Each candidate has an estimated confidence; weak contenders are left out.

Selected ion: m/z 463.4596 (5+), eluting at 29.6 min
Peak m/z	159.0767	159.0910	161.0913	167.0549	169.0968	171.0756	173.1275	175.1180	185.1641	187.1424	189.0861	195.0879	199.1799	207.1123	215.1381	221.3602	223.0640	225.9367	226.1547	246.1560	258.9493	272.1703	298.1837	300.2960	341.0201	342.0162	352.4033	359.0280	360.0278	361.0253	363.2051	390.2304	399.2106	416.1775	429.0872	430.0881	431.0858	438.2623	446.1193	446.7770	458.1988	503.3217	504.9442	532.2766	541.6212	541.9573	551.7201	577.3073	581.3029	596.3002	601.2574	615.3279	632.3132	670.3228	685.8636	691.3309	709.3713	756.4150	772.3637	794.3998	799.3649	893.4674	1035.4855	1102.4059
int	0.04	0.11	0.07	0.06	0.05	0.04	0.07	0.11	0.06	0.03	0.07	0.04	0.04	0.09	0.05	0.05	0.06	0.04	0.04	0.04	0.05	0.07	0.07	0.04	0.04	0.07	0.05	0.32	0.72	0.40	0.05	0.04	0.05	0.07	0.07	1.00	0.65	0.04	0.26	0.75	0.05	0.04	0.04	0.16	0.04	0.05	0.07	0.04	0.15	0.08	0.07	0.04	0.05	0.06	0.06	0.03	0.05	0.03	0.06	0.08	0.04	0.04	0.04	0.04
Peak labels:
159.08	b2
175.12	y1
272.17	y2
298.18	y8^3
416.18	b4
438.26	y8-NH3^2
446.78	y8^2
503.32	y9^2
Best match: ASQEPSPKPGTEVIPAAPRKPR - 0.90
Molecular formula: C101H169N31O31 | Calculated monoisotopic mass: 2312.2601 Da | Intensity explained: 16% | Backbone bonds with an ion: 6 of 21 | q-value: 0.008 | Protein match: FLYWCH family member 2 (FLYWCH2, Q96CP2) | Position in protein: 16-37

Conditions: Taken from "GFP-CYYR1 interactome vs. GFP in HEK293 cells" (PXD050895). Sampled organism(s): Homo sapiens. The proteins underwent trypsin digestion. Peptides were fragmented with HCD and the spectra were recorded on Q Exactive HF-X.